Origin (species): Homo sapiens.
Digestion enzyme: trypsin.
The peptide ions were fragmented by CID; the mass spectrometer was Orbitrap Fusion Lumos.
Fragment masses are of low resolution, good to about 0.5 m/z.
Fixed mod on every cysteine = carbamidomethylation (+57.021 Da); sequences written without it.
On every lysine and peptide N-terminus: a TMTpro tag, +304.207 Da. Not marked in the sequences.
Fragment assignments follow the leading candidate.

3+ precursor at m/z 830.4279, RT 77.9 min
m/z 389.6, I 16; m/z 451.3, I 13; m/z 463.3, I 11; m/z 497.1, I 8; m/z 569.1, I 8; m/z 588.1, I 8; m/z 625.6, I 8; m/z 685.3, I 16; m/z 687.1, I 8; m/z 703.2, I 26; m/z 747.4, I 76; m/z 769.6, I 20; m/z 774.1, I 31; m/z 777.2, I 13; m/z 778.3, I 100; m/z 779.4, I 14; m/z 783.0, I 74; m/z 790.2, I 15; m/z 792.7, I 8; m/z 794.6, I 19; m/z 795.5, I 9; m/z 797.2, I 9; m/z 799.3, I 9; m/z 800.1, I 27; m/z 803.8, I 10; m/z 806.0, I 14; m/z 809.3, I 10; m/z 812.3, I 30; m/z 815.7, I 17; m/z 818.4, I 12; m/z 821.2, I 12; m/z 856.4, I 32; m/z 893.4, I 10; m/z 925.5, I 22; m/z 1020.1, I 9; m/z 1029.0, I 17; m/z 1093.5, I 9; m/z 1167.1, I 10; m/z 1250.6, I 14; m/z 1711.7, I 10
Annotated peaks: 778.3: y4; 747.4: b10(2+); 783.0: b11(2+); 856.4: b12(2+); 774.1: b11-H2O(2+); 925.5: y5; 389.6: y4(2+); 1250.6: b8; 779.4: y4 M+1; 451.3: y1; 463.3: y5(2+); 1711.7: b12; 893.4: b5; 1020.1: b15(2+); 799.3: y11(2+); 625.6: b8(2+); 569.1: b7(2+)
Matches: {"DQMTIEDLNEAFPETK": "90%"}
Calculated monoisotopic mass: 2488.2653 Da; Mass error: -1.4 ppm; Explained intensity: 58%; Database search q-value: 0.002; From protein: ATP synthase peripheral stalk subunit d, mitochondrial (ATP5PD, O75947); Protein positions: 129-144; Species: Homo sapiens; Observed mass: 2488.262 Da; Order taken from the database: D1-I5, E6-D7, N9-E10, P13-T15